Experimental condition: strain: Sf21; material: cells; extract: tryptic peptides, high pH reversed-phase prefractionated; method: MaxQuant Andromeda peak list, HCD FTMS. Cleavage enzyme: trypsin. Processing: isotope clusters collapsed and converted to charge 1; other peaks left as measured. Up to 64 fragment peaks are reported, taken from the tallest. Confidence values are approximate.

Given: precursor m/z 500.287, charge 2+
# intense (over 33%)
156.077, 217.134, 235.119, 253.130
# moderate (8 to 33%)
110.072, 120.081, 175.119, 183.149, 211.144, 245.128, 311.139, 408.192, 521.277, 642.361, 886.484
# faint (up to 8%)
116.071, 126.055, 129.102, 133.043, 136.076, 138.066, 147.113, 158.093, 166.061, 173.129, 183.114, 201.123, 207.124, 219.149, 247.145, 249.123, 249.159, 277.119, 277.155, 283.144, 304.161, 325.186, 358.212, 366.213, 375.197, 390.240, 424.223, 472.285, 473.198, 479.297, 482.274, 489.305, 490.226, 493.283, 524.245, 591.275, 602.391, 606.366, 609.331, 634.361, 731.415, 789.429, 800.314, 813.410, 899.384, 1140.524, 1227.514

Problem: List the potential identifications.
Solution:
- LPFYLLPH (confident)

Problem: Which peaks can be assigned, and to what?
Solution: y2 (253.130), y2-18 (235.119), y1 (156.077), PF-28 internal (217.134), immonium F (120.081), PF internal (245.128), PFY internal (408.192), a2 (183.149), immonium H (110.072), b4 (521.277), y5 (642.361), FY internal (311.139), b2 (211.144), y7 (886.484), y3 (366.213), FYL internal (424.223), y6 (789.429), FY-28 internal (283.144), a4 (493.283), immonium Y (136.076), y4 (479.297), b5 (634.361), YL internal (277.155), a5 (606.366), b3 (358.212), YL-28 internal (249.159), PFYLLP internal (731.415), YLL internal (390.240), y1-18 (138.066)

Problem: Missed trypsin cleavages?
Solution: There are none.